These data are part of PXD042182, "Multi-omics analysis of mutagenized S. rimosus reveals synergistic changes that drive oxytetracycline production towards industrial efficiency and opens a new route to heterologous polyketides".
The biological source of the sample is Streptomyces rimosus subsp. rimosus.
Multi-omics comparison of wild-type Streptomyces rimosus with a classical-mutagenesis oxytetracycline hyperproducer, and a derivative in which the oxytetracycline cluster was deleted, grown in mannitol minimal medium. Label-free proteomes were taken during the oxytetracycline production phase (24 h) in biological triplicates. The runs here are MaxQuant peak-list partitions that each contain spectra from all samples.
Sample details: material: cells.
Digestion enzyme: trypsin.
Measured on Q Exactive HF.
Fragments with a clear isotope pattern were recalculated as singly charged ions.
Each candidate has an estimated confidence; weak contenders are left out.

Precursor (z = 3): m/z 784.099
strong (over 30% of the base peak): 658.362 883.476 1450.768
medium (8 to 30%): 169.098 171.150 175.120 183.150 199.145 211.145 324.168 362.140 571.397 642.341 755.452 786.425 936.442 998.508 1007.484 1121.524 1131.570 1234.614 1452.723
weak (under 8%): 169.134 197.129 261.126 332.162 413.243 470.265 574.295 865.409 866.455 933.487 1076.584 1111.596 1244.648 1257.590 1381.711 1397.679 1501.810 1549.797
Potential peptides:
- VVVDVM[Oxidation]LKPEILDPQGQAVQR (highly likely)
Cleavages seen: 9 of 20; Protein: Phosphoribosylformylglycinamidine synthase subunit PurS (purS, A0ABY3Z3E5); Taxon: Streptomyces rimosus; Neutral mass: 2349.275 Da
What each peak is: 175.120 y1 | 658.362 y6 | 786.425 y7 | 883.476 y8 | 998.508 y9 | 1111.596 y10 | 1450.768 y13 | 1076.584 y19++ | 199.145 b2 | 413.243 b4 | 866.455 y8-NH3 | 171.150 a2 | 261.126 internal M[Oxidation]L | 362.140 internal DVM[Oxidation]